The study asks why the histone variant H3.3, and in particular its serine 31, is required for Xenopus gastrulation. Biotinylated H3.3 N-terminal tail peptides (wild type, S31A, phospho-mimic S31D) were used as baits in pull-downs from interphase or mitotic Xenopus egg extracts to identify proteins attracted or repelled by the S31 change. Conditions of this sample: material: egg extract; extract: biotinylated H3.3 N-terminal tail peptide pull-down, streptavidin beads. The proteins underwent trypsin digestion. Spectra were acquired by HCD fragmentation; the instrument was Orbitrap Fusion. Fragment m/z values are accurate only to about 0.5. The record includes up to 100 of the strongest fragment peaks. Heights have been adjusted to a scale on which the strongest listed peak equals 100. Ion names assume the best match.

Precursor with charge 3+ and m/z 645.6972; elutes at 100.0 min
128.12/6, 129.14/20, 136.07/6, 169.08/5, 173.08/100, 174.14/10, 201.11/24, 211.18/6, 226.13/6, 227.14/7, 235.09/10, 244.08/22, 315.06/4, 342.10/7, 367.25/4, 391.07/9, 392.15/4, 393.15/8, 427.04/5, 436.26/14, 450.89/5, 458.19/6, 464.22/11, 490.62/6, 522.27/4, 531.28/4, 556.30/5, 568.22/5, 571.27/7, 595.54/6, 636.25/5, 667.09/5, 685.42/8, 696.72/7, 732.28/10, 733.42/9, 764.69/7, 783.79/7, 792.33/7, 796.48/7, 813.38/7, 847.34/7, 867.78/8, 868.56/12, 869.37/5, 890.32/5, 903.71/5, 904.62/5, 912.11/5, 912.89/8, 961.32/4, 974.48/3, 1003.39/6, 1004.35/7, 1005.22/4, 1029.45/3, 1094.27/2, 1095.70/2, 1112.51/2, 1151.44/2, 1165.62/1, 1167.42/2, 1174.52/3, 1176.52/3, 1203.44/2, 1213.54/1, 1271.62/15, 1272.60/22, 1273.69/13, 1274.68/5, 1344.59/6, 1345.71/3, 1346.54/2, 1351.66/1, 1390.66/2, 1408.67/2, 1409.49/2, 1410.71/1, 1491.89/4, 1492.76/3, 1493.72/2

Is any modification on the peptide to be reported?
The answer is no.

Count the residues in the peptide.
18 residues long.

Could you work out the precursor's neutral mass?
Neutral mass = 3 × (m/z − 1.00728) = 1934.070 Da.

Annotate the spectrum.
244.08 (y2 +PK), 391.07 (y3 +F), 522.27 (y4 +M), 732.28 (y6 +PL), 974.48 (y8 +EI), 1174.52 (y10 +SL), 1271.62 (y11 +P), 1408.67 (y12 +H), 201.11 (b2 +SI), 129.14 (y1-18), 226.13 (y2-18), 227.14 (y2-17), 464.22 (y12-18^3+), 173.08 (a2), 1409.49 (y12 M+1)

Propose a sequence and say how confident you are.
SIAAAIHPSLEIPLMFPK
Match probability: 99%
Other possibilities: none

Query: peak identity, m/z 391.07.
That peak, m/z 391.07, is y3: the last 3 residues (FPK), charge 1+.

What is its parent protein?
Phosphoribosyl pyrophosphate synthase-associated protein 2 (XELAEV_18047754mg, A0A974BWE8), residues 221 to 238.